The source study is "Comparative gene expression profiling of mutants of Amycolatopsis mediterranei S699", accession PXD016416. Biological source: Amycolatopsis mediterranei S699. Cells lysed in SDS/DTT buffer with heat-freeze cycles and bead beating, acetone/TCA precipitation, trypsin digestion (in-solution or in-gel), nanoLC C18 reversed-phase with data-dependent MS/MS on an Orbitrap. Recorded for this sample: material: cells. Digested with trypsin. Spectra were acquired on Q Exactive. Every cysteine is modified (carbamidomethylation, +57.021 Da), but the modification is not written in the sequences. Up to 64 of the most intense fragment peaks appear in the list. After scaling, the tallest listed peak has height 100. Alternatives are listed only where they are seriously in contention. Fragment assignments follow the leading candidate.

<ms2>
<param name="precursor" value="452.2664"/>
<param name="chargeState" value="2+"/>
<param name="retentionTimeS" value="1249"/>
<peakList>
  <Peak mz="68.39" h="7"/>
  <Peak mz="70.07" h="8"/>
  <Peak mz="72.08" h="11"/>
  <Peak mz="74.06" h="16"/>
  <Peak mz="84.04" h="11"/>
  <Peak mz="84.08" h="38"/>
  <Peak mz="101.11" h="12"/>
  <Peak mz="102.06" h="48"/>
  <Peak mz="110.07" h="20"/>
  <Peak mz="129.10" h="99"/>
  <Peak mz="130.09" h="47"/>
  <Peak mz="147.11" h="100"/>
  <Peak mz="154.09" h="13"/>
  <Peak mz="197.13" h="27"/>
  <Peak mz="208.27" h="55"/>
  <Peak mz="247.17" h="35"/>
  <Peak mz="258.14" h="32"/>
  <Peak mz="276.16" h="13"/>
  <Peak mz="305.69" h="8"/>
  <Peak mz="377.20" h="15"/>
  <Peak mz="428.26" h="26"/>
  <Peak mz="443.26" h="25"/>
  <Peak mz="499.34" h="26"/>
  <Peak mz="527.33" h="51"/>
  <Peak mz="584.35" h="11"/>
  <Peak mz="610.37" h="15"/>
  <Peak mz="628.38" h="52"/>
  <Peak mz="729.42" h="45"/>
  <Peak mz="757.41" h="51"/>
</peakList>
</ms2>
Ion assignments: [(72.08, "imm. V"), (74.06, "imm. T"), (84.04, "imm. E-H2O"), (84.08, "imm. K-NH3"), (101.11, "imm. K"), (102.06, "imm. E"), (129.10, "y1-H2O"), (130.09, "y1-NH3"), (147.11, "y1"), (258.14, "y2-H2O"), (276.16, "y2"), (305.69, "b6-H2O^2"), (377.20, "y3"), (428.26, "b4"), (443.26, "precursor-H2O^2"), (499.34, "a5"), (527.33, "b5"), (610.37, "b6-H2O"), (628.38, "b6"), (729.42, "y7-H2O"), (757.41, "b7")]
Proposed peptides:
  RTVAVTEK (prob. 0.99)
PTMs: none | Precursor mass error: -0.3 ppm | Matched intensity: 81% | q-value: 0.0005 | Protein: Protein translocase subunit SecA (secA, A0A9R0UD92) | Residues the ladder does not order: R1-A4